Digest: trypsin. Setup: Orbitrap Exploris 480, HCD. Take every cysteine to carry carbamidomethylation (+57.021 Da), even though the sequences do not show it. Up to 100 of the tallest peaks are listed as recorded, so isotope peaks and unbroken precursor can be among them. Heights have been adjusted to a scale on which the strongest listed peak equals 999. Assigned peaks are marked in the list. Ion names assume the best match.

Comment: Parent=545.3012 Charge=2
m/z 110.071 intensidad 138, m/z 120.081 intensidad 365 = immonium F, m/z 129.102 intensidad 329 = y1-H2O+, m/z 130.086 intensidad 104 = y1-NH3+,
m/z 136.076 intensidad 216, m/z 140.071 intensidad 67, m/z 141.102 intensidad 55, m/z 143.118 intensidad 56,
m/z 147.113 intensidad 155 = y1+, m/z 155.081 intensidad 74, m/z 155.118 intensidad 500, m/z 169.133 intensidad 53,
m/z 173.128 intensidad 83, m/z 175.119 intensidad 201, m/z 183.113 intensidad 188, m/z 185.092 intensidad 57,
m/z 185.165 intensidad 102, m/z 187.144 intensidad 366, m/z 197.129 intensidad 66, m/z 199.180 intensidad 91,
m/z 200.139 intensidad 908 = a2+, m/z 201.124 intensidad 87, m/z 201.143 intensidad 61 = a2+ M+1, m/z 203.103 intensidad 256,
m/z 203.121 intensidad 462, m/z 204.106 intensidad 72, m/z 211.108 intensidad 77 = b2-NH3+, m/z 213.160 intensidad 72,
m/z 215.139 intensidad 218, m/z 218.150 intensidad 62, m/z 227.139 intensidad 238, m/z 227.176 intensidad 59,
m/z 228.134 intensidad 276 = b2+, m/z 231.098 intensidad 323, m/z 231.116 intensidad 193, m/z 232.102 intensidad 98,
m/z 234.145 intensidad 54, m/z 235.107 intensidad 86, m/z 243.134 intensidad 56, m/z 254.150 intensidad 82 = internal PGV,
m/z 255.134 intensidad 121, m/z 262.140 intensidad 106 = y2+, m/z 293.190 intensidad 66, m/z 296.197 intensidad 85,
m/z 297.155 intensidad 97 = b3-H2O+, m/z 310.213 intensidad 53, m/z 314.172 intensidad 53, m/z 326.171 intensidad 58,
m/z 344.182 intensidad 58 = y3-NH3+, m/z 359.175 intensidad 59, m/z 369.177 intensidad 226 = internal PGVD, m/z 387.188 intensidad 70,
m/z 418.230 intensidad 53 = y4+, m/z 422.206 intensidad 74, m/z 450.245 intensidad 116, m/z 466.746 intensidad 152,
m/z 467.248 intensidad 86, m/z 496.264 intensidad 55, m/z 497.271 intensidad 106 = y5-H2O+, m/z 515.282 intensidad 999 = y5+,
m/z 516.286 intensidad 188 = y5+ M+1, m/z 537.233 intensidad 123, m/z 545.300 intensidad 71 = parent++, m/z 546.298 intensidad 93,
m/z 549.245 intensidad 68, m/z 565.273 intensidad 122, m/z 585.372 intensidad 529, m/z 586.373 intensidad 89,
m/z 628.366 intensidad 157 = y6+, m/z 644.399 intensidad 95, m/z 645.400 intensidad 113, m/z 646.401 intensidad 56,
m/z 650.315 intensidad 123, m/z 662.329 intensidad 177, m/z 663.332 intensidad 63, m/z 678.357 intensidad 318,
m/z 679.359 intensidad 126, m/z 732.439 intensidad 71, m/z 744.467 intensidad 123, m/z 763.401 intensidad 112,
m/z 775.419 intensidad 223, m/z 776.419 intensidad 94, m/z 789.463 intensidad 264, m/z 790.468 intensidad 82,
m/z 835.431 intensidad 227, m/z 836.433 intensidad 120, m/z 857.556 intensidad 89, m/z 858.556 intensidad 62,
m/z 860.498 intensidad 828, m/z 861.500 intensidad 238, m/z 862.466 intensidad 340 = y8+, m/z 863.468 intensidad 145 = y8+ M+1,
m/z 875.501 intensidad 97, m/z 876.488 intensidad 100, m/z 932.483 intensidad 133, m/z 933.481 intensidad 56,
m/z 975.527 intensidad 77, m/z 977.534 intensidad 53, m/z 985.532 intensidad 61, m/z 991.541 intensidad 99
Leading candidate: NLSFLPGVDK (99%)
Calculated monoisotopic mass: 1088.5866 Da
Matched intensity: 31%
Bond coverage: 6 of 9
Precursor neutral mass: 1088.588 Da
Order taken from the database: N1-L2, S3-F4, G7-V8
Apparently also in the isolation window: VMAGFPVTIR (2+), giving y1+ 175.119, b2+ 231.116, b4+ 359.175, y5+ 585.372, y6+ 732.439, y7+ 789.463, y8+ 860.498, y9+ 991.541